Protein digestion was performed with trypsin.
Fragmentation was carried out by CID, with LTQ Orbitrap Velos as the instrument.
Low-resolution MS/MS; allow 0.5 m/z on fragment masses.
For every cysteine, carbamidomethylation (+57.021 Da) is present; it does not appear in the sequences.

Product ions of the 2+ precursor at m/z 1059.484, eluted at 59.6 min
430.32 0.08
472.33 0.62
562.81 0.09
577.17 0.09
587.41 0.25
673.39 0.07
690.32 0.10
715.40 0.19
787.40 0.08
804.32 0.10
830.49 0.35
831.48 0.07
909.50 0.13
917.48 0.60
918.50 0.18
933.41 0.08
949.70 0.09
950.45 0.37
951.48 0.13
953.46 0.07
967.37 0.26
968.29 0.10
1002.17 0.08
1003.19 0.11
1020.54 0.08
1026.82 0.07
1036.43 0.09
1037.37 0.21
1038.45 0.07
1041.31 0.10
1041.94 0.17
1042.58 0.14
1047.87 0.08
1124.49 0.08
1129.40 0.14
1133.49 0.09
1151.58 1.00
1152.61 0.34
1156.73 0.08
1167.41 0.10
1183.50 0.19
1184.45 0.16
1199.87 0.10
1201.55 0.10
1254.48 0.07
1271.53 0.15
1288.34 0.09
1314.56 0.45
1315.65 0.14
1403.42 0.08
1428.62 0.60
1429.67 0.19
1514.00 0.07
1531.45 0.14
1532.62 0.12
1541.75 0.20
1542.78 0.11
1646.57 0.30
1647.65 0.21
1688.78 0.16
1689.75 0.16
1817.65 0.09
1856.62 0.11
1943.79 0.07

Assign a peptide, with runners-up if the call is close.
NWEFLNYSFSDQDPISR
Match probability: 99%

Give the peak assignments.
b3+ 430.32, y4+ 472.33, b4+ 577.17, y5+ 587.41, b5-NH3+ 673.39, b5+ 690.32, y6+ 715.40, b6-NH3+ 787.40, b6+ 804.32, y7+ 830.49, y7+ isotope 831.48, y15++ 909.50, y8+ 917.48, y8+ isotope 918.50, b7-NH3+ 950.45, b7-NH3+ isotope 951.48, b7+ 967.37, b7+ isotope 968.29, b8-H2O+ 1036.43, b8-NH3+ 1037.37, b8-NH3+ isotope 1038.45, y10-H2O+ 1133.49, y10+ 1151.58, y10+ isotope 1152.61, b9-H2O+ 1183.50, b9-H2O+ isotope 1184.45, b9+ 1201.55, b10-NH3+ 1271.53, y11+ 1314.56, y11+ isotope 1315.65, b11+ 1403.42, y12+ 1428.62, y12+ isotope 1429.67, y13+ 1541.75, y13+ isotope 1542.78, b13+ 1646.57, b13+ isotope 1647.65, y14+ 1688.78, y14+ isotope 1689.75, b16+ 1943.79

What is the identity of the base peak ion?
The identity of the m/z 1151.58 peak is y10+: the last 10 residues (SFSDQDPISR), charge 1+.

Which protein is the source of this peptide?
FAD-binding PCMH-type domain-containing protein (BN1723_017556, A0A0G4L740), residues 533 to 549; it is shared, with other genes numbering 1.

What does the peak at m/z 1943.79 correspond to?
Ion b16+ is the peak at m/z 1943.79: the first 16 residues (NWEFLNYSFSDQDPIS), charge 1+.

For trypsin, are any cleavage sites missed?
The peptide contains none.